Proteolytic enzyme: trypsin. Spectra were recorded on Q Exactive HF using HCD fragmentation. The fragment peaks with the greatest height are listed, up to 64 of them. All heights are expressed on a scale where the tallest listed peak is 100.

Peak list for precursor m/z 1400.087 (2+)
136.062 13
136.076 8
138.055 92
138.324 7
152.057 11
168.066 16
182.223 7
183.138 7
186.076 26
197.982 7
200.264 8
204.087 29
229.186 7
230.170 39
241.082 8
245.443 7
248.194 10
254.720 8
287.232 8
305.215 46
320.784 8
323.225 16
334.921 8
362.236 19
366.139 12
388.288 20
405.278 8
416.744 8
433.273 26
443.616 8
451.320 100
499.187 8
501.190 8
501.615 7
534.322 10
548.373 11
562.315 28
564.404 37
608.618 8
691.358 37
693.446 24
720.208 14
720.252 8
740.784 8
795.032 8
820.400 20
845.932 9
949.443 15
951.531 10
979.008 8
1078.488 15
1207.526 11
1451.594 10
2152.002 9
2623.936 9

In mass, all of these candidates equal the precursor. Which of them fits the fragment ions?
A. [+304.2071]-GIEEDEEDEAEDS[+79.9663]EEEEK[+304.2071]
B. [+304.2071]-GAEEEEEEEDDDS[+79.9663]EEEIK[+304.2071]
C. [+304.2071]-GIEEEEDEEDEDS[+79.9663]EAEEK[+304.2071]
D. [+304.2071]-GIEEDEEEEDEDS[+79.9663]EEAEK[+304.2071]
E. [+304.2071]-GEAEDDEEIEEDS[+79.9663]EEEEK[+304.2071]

(B)

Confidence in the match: high
Fragment annotation: 451.320 -> y1+ | 305.215 -> tag ion | 691.358 -> b4+ | 564.404 -> y2+ | 562.315 -> b3+ | 433.273 -> b2+ | 693.446 -> y3+ | 820.400 -> b5+ | 362.236 -> b1+ | 1078.488 -> b7+ | 949.443 -> b6+ | 1207.526 -> b8+ | 1451.594 -> b10+ | 534.322 -> a3+ | 951.531 -> y5+ | 405.278 -> a2+